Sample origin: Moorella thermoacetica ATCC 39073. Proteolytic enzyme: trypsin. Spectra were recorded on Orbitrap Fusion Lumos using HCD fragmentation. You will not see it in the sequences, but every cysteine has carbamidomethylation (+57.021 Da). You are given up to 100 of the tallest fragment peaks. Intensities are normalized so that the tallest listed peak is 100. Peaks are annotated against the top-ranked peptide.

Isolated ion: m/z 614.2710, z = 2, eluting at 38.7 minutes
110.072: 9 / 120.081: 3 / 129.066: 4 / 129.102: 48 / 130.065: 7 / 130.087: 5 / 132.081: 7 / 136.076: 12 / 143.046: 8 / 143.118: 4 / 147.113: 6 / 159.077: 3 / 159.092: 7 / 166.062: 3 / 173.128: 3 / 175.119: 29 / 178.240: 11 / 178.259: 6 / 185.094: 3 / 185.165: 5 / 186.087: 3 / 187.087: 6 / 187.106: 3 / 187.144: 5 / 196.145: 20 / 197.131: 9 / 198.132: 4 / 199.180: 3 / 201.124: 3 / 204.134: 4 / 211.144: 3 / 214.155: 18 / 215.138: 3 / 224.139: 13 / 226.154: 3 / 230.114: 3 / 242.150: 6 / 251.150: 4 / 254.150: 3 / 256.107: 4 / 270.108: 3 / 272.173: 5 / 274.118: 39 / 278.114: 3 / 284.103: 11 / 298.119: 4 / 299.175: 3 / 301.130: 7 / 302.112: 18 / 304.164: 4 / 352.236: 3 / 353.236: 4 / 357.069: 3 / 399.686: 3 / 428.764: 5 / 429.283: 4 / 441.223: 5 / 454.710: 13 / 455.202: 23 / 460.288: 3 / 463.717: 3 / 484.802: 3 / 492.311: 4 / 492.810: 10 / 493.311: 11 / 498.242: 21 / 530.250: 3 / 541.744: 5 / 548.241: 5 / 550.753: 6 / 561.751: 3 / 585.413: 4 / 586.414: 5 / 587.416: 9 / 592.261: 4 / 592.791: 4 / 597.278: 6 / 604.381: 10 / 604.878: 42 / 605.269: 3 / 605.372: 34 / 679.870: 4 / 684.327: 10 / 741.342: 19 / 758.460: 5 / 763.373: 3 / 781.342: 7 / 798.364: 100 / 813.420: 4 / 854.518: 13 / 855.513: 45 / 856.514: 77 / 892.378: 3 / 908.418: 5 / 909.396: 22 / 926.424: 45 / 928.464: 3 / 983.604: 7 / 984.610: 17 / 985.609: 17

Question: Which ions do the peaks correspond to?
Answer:
mz,ion
175.119,y1 +R
304.164,y2 +E
441.223,y3 +H
498.242,y4 +G
684.327,y5 +W
741.342,y6 +G
798.364,y7 +G
399.686,y7^2
926.424,y8 +Q
463.717,y8^2
302.112,b2 +DW
781.342,y7-NH3
908.418,y8-H2O
909.396,y8-NH3
454.710,y8-H2O^2
455.202,y8-NH3^2
548.241,y9-NH3^2
284.103,b2-H2O
274.118,a2
605.269,precursor-H2O^2
301.130,internal-GGW
110.072,imm. H
159.092,imm. W

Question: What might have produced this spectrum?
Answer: DWQGGWGHER (99%)

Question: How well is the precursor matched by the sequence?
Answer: Referenced to the computed m/z of 614.2681, the error is +4.7 ppm.